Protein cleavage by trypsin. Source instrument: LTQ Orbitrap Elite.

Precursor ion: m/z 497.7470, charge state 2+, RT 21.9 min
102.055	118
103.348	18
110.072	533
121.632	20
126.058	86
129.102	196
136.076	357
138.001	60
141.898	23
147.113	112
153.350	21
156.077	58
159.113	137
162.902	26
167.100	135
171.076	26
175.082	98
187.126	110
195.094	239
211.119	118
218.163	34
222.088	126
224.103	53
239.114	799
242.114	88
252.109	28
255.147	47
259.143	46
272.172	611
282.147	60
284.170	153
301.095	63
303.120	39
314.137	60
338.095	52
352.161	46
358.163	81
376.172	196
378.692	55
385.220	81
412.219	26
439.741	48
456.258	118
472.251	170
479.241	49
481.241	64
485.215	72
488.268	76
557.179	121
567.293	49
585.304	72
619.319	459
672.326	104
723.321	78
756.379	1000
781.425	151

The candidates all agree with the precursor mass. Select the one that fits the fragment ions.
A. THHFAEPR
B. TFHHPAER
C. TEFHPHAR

A.

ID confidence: 98%
What each peak is: 756.379 -> y6 | 239.114 -> b2 | 272.172 -> y2 | 110.072 -> Imm-H | 619.319 -> y5 | 376.172 -> b3 | 472.251 -> y4 | 211.119 -> a2 | 102.055 -> Imm-E | 358.163 -> b3-H2O | 723.321 -> b6 | 485.215 -> HFAE internal | 378.692 -> y6(2+) | 255.147 -> y2-NH3